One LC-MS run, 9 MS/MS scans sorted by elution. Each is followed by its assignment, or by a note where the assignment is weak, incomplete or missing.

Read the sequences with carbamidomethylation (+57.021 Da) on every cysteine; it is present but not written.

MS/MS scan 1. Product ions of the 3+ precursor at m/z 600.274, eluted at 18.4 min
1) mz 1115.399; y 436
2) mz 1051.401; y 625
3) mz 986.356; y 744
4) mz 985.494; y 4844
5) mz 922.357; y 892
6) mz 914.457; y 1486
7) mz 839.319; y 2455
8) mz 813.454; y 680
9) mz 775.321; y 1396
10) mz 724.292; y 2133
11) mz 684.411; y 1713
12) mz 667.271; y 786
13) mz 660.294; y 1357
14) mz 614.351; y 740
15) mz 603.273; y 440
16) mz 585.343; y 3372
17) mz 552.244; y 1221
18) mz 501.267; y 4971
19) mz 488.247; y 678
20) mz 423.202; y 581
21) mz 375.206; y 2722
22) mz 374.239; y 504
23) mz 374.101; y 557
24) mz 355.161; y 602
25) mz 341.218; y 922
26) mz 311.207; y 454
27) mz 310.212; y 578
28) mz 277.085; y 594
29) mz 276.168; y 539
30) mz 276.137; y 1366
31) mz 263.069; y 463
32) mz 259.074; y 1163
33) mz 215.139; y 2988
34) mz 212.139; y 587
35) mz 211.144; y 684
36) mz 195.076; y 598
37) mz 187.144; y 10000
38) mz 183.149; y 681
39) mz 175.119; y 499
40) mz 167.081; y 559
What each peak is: none
First choice: no peptide assigned
Measured neutral mass: 1797.800 Da

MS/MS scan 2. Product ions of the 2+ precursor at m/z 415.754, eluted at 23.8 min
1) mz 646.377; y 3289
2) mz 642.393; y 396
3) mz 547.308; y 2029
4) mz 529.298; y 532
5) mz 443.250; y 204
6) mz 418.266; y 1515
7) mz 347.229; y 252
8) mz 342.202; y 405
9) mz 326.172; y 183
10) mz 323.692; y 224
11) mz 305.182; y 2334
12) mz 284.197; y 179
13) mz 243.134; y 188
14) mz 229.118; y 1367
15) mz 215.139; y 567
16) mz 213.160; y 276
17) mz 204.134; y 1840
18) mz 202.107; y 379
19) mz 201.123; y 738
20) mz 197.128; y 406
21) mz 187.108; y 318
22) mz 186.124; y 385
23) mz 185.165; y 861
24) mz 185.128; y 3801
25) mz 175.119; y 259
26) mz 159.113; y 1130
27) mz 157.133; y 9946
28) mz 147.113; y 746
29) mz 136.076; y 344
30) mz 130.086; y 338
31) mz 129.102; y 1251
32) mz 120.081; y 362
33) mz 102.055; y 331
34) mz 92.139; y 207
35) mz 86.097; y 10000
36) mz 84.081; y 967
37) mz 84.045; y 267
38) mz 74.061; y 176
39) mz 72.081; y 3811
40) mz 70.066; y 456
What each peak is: none
First choice: no peptide assigned
Measured neutral mass: 829.493 Da

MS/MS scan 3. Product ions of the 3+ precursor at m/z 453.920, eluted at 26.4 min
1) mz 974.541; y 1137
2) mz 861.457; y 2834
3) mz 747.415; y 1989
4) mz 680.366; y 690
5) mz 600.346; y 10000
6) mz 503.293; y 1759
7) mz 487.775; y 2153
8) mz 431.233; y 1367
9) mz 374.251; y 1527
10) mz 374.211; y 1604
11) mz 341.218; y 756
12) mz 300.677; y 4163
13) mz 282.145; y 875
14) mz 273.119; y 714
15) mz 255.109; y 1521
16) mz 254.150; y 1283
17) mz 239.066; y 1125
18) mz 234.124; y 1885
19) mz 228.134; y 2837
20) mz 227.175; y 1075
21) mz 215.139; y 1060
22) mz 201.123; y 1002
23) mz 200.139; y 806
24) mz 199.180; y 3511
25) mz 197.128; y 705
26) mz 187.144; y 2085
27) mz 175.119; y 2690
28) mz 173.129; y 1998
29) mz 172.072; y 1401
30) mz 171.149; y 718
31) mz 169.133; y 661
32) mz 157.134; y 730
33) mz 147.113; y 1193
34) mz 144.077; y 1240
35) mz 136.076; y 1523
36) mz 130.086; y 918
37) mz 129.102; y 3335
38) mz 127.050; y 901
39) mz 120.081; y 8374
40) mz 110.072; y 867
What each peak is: none
First choice: unidentified
Measured neutral mass: 1358.738 Da

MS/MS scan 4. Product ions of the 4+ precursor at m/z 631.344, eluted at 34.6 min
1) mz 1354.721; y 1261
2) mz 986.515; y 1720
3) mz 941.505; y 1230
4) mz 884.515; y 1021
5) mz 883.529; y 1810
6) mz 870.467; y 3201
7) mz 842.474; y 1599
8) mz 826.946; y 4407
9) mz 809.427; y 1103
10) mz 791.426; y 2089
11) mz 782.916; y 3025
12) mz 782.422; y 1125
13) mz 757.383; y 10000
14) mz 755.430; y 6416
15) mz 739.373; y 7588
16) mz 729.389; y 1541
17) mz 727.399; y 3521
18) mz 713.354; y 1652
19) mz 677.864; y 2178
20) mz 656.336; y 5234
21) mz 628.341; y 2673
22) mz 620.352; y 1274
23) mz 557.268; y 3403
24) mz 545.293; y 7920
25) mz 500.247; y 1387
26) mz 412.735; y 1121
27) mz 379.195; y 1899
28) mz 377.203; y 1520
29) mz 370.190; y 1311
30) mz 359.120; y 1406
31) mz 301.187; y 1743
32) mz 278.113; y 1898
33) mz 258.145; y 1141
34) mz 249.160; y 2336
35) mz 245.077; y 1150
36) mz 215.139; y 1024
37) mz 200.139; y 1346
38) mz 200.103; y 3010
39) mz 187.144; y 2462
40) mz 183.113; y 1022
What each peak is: none
First choice: no confident match
Measured neutral mass: 2521.347 Da

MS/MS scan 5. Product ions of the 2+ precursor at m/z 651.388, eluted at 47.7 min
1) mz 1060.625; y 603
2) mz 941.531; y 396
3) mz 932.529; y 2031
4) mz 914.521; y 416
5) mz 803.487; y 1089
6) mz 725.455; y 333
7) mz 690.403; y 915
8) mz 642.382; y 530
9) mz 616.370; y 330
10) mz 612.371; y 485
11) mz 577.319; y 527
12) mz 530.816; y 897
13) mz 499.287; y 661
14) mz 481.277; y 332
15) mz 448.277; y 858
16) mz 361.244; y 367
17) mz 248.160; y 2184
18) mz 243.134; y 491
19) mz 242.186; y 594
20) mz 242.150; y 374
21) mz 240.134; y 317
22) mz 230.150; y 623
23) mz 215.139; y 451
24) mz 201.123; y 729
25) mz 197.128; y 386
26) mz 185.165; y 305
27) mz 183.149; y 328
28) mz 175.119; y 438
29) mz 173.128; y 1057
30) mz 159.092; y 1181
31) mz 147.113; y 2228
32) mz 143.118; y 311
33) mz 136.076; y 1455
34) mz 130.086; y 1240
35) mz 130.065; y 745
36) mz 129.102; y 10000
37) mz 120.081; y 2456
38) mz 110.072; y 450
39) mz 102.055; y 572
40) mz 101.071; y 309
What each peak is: 147.113 is y1 +K, 361.244 is y3 +TL, 690.403 is y6 +TDI, 803.487 is y7 +I, 481.277 is y9++ +AS, 499.287 is b6, 612.371 is b7 +I, 941.531 is b10 +TDI, 129.102 is y1-H2O, 130.086 is y1-NH3, 242.186 is y2-H2O, 642.382 is prec-H2O++
First choice: ILGGASITDITLK
Conf.: medium
Measured neutral mass: 1300.761 Da

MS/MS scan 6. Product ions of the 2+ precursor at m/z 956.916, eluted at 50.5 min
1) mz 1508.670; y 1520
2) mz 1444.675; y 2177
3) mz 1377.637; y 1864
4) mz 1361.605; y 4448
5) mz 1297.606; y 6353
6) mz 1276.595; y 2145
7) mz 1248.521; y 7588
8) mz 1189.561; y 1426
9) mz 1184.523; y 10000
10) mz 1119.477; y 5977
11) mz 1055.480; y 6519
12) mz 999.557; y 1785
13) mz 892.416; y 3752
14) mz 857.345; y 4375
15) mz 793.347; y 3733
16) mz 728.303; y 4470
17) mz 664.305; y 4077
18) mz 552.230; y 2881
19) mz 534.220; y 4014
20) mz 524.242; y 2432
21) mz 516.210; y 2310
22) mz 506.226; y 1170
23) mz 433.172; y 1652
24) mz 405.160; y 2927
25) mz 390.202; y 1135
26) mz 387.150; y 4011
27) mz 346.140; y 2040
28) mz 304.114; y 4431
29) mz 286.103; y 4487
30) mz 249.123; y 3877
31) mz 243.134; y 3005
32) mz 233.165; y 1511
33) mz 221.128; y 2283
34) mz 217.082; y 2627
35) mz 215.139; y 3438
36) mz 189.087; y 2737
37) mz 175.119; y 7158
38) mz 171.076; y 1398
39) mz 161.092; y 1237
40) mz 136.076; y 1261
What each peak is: none
First choice: not identified
Measured neutral mass: 1911.817 Da

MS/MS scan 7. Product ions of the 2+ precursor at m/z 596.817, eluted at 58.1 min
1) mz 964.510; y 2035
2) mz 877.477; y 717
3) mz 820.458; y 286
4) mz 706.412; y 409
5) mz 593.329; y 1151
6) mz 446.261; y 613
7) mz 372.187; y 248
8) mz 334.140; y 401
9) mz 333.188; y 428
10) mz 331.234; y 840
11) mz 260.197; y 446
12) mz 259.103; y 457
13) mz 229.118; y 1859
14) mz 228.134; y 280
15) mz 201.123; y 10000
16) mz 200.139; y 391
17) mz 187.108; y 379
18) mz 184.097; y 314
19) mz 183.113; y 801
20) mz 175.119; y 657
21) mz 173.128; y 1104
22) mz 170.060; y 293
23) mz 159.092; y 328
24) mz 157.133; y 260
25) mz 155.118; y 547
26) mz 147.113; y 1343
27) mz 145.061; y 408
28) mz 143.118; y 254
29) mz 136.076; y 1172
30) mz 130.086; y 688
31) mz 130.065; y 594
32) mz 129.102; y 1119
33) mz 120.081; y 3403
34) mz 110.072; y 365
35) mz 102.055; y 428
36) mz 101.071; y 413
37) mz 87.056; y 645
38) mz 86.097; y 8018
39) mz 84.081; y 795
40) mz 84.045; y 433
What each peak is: none
First choice: unassigned
Measured neutral mass: 1191.619 Da

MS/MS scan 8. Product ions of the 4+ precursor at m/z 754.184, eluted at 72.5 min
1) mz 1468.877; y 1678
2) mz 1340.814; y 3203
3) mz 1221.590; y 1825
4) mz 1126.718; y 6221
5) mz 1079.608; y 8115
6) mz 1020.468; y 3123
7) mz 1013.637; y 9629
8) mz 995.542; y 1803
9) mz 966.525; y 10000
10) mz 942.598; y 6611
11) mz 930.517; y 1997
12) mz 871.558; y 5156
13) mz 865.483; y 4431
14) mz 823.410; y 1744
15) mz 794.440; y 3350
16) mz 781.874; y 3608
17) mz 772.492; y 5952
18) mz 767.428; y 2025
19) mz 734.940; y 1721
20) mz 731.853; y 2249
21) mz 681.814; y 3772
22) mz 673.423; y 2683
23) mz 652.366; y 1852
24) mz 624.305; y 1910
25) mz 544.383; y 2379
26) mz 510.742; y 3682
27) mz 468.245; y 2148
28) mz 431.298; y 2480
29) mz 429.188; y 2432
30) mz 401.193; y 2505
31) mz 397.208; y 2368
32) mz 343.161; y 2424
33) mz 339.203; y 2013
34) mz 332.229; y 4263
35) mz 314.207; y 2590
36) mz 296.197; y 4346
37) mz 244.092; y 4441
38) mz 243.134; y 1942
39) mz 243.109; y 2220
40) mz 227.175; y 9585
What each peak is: none
First choice: no peptide assigned
Measured neutral mass: 3012.707 Da

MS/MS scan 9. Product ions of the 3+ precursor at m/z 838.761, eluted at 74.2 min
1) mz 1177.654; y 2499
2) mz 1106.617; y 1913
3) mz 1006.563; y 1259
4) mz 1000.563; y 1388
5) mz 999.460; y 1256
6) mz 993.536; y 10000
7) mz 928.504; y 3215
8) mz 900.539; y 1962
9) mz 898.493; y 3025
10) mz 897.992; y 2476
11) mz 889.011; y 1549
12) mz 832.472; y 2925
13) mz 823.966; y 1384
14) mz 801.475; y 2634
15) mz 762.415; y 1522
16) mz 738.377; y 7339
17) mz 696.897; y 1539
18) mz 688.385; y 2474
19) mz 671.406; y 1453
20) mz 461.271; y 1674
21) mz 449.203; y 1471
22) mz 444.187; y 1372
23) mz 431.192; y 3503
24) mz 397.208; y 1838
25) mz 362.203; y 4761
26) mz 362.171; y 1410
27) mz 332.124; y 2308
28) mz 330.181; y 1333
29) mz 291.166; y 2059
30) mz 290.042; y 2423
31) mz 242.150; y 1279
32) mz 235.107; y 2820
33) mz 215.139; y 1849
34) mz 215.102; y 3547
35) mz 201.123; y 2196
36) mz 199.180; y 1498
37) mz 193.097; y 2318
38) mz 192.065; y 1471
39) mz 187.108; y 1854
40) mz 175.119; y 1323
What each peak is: none
First choice: unassigned
Measured neutral mass: 2513.261 Da

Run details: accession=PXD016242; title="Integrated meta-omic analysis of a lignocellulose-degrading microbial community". The sample: organism: SEM1b microbial consortium (Ruminiclostridium thermocellum, Coprothermobacter proteolyticus, Methanothermobacter thermautotrophicus and others); material: cells from culture; medium: spruce cellulose medium; time: 23 h. Proteolytic enzyme: trypsin. The measurements used Q Exactive as the mass spectrometer and HCD for fragmentation.